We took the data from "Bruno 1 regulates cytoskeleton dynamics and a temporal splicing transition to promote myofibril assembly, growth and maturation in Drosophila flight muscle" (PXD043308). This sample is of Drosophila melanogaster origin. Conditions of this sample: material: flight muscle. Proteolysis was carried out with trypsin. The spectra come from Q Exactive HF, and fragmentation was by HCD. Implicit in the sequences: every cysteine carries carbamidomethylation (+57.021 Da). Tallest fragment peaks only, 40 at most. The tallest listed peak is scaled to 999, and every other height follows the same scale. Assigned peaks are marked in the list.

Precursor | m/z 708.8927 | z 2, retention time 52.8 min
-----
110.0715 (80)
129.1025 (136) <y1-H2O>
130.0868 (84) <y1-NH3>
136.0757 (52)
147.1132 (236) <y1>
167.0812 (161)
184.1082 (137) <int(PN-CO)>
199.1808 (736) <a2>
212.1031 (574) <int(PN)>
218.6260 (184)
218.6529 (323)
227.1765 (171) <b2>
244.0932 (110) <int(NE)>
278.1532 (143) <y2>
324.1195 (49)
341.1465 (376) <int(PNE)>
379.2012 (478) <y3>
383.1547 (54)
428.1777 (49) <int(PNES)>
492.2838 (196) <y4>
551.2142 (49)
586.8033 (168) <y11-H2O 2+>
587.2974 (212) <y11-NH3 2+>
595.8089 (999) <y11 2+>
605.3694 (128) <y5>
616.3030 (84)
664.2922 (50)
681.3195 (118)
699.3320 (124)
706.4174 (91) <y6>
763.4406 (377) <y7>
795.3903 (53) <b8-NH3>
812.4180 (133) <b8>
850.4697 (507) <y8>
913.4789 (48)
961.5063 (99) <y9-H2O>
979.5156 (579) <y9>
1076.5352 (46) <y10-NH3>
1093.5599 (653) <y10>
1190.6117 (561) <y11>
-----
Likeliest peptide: IIPNESGTLITMK
Chance of being right: 0.99
PTMs: none
Elemental formula: C62H109N15O20S
Calculated monoisotopic mass: 1415.7694 Da
Precursor error: +1.0 ppm
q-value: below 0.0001
Precursor neutral mass: 1415.771 Da
Residues whose order the peaks leave open: none